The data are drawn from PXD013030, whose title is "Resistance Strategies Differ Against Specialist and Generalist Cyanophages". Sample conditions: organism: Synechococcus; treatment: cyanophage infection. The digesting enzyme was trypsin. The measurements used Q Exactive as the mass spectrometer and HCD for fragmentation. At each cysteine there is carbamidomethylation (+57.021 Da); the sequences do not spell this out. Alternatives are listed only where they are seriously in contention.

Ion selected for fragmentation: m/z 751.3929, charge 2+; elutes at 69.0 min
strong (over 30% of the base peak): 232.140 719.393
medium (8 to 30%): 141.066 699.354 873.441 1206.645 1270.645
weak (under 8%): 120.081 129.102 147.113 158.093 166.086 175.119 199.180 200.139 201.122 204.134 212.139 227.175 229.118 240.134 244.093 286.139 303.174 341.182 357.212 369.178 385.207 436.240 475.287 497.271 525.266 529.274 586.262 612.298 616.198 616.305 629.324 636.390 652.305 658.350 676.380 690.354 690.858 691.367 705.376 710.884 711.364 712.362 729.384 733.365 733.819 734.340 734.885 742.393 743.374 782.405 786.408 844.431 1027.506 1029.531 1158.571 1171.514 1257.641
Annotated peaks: 158.093 [y1-NH3]; 175.119 [y1]; 199.180 [a2]; 227.175 [b2]; 232.140 [y2]; 436.240 [y8^2]; 658.350 [y6]; 719.393 [p-CH4SO^2]; 742.393 [p-H2O^2]; 844.431 [b8]; 1206.645 [b12-CH4SO]; 1270.645 [b12]
Best candidate: IIAGM[Oxidation]EGRPLTDGR [0.90]
Modifications: oxidation on M5
Chemical formula: C62H108N20O21S
Calculated monoisotopic mass: 1500.7719 Da
Precursor mass error: -0.4 ppm
Intensity explained: 53%
Backbone bonds with an ion: 5 of 13
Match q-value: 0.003
Precursor neutral mass: 1500.771 Da
Residues the ladder does not order: A3-E6, G7-R8, P9-D12